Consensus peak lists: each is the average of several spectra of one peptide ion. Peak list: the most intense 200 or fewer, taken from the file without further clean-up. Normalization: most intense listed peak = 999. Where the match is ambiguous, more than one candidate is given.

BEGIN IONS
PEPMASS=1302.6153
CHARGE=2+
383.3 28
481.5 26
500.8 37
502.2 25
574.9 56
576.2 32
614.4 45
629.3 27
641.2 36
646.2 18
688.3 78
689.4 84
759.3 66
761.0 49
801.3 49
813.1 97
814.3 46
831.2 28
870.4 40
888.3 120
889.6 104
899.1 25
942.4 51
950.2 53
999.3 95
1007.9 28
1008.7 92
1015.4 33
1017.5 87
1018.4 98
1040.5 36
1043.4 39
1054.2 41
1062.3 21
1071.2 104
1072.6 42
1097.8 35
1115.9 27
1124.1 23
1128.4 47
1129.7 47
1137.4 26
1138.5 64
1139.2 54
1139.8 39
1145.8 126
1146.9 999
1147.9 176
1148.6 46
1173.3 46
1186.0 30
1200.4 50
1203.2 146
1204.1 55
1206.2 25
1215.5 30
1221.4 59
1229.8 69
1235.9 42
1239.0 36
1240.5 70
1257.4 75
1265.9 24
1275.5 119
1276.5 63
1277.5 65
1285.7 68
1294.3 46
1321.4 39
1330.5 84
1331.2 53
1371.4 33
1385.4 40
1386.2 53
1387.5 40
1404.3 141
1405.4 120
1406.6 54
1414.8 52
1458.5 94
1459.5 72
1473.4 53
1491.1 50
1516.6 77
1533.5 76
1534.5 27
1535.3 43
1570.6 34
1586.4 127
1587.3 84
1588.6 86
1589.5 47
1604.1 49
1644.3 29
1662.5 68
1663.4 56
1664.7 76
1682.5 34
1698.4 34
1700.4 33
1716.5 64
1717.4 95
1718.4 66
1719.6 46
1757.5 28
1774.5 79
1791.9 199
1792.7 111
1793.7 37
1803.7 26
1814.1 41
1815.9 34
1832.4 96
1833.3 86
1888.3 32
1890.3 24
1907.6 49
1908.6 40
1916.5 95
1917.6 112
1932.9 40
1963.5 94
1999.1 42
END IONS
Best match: KAIPAGCGDEEEEEEESILDTVLK (0.99)
Modified residues: none
Elemental formula: C109H178N26O45S
Calculated monoisotopic mass: 2603.2160 Da
Interpreted peaks: 641.2 b(7), 688.3 y(6), 801.3 y(7), 813.1 b(9), 870.4 y(8)-H2O, 888.3 y(8), 942.4 b(10), 999.3 y(9)-H2O, 1017.5 y(9), 1043.4 a(11), 1054.2 b(11)-NH3, 1071.2 b(11), 1128.4 y(10)-H2O, 1146.9 y(21)++, 1200.4 b(12), 1203.2 y(22)++, 1257.4 y(11)-H2O, 1275.5 y(11), 1276.5 y(11) isotope, 1387.5 y(12)-NH3, 1404.3 y(12), 1405.4 y(12) isotope, 1458.5 b(14), 1459.5 b(14) isotope, 1516.6 y(13)-NH3, 1533.5 y(13), 1534.5 y(13) isotope, 1662.5 y(14), 1663.4 y(14) isotope, 1698.4 b(16)-H2O, 1716.5 b(16), 1774.5 y(15)-NH3, 1791.9 y(15), 1803.7 b(17), 1916.5 b(18), 1917.6 b(18) isotope, 1963.5 y(17)

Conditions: The sample derives from Rattus norvegicus. Fragmentation technique: CID. Low-resolution MS/MS; allow 0.5 m/z on fragment masses.